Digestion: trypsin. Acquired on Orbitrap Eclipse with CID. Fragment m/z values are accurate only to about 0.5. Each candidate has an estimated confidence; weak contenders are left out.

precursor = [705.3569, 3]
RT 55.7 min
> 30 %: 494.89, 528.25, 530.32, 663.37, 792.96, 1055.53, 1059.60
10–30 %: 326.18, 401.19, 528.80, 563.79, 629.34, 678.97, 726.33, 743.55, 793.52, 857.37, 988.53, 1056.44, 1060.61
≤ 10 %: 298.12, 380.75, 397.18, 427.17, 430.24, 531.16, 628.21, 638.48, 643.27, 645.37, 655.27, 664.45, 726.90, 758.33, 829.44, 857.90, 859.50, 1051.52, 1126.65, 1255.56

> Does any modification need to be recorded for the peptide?
Yes. The peptide carries the following: a TMTpro tag on the N-terminus.

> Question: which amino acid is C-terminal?
Residue: arginine (R).

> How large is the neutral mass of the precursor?
A neutral mass of 2113.049 Da follows from (m/z − 1.00728) × 3.

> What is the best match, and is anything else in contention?
#1 (tmtpro)-AESAPVEAPEAEVEPER	0.99

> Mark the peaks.
y4	530.32
y9	1055.53
y9++	528.25
b8	1059.60
b4	663.37
b7++	494.89
b13++	792.96
b12++	743.55
y3	401.19
y9 M+1	1056.44
y13++	726.33
b14++	857.37
b8 M+1	1060.61
b11++	678.97
b7	988.53
y10++	563.79
y5	629.34
b6	859.50
y6	758.33
b4-H2O	645.37
b6++	430.24
y10	1126.65
y7	829.44
b5++	380.75
y11++	628.21
y11	1255.56
y4 M+1	531.16
b10++	643.27
b4 M+1	664.45

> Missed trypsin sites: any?
No site was missed.

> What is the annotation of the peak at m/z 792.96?
Peak at m/z 792.96, assigned b13++: the first 13 residues (AESAPVEAPEAEV), charge 2+.